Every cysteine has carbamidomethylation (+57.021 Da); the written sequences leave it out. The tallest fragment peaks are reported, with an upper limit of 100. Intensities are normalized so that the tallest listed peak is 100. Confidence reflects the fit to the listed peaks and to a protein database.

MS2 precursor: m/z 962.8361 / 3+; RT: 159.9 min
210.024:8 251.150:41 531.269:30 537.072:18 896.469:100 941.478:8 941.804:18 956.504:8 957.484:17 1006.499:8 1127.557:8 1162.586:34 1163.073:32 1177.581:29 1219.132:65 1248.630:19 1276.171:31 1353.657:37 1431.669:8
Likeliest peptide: TPHLLAIQSHVVFGHAGNSAAVFPMQR as its M+1 isotope (tentative, 55%)
Measured neutral mass: 2885.486 Da (M+1 peak)
Peak annotations:
m/z 531.269: y(4)
m/z 896.469: y(25)+++
m/z 956.504: p-H2O+++
m/z 1006.499: y(9)
m/z 1162.586: y(22)++
m/z 1177.581: y(11)
m/z 1219.132: y(23)++
m/z 1248.630: y(12)

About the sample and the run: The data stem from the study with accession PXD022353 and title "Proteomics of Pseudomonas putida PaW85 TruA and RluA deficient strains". The specimen is from Pseudomonas putida KT2440. Experimental condition: strain: PaW85 (KT2440 isogenic); material: whole cells; genotype: truA deletion; medium: M9 glucose + casamino acids; time: mid-log phase. Enzyme used for proteolysis: trypsin. Data were collected on LTQ Orbitrap XL.